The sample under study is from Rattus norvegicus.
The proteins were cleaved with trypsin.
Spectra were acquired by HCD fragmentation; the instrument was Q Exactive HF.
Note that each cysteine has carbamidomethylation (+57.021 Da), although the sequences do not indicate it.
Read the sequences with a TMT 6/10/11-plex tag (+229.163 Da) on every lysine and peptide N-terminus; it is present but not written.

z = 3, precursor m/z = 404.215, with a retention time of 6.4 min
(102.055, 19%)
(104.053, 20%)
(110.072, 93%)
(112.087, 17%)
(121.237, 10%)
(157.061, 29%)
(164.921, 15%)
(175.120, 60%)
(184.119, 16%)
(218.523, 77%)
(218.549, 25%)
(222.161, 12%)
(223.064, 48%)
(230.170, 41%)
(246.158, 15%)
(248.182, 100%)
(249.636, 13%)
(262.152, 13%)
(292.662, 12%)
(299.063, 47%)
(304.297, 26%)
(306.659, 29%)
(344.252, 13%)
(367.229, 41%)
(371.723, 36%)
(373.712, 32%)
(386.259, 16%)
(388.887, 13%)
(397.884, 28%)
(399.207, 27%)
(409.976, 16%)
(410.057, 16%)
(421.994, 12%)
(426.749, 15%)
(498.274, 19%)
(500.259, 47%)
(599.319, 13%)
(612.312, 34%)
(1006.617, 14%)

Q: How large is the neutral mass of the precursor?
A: The expression (m/z − 1.00728) × 3 evaluates to 1209.623 Da.

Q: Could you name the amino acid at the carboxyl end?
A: Arginine [R].

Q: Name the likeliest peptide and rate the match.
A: HMNVTHSR
P(correct): 99%

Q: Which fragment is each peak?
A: 175.120 [y1+ +R]; 262.152 [y2+ +S]; 399.207 [y3+ +H]; 500.259 [y4+ +T]; 599.319 [y5+ +V]; 367.229 [b1+ +H]; 184.119 [b1++]; 498.274 [b2+ +M]; 249.636 [b2++]; 612.312 [b3+ +N]; 306.659 [b3++]; 104.053 [M immonium]; 110.072 [H immonium]; 112.087 [R-NH3 immonium]; 230.170 [whole tag]

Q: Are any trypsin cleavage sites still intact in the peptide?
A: There are none.